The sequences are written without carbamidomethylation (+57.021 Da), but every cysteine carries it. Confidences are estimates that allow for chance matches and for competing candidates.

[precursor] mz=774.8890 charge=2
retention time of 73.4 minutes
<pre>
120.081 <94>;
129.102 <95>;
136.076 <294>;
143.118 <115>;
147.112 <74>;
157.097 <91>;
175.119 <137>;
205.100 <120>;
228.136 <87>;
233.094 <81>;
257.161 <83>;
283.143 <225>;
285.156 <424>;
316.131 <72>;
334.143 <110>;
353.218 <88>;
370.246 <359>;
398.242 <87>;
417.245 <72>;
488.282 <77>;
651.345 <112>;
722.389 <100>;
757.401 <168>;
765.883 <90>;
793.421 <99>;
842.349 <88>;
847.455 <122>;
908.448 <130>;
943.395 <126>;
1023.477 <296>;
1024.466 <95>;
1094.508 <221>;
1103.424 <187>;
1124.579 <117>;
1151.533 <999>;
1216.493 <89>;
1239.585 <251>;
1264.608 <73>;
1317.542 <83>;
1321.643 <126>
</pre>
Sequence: AGVGIGADDAAYAAAGAK
ID confidence: high
Next best: n/a
Elemental formula: C66H105N19O24
Calculated mass: 1547.7580 Da
Precursor error: +3.5 ppm
Bond coverage: 12 of 17
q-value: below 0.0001
Labelled peaks:
1151.533  y13+
285.156  b4+
370.246  a5+
1023.477  y11+
136.076  imm Y
1094.508  y12+
908.448  y10+
1321.643  y15+
651.345  y7+
722.389  y8+
793.421  y9+
129.102  y1-H2O+
157.097  internal-GV
765.883  parent-H2O++
398.242  b5+
228.136  b3+
257.161  y3-H2O+
488.282  y6+
147.112  y1+
1264.608  y14+
417.245  y5+

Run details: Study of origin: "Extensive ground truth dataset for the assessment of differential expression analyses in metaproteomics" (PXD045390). Proteolysis was carried out with trypsin. Acquisition: HCD on Orbitrap Exploris 480.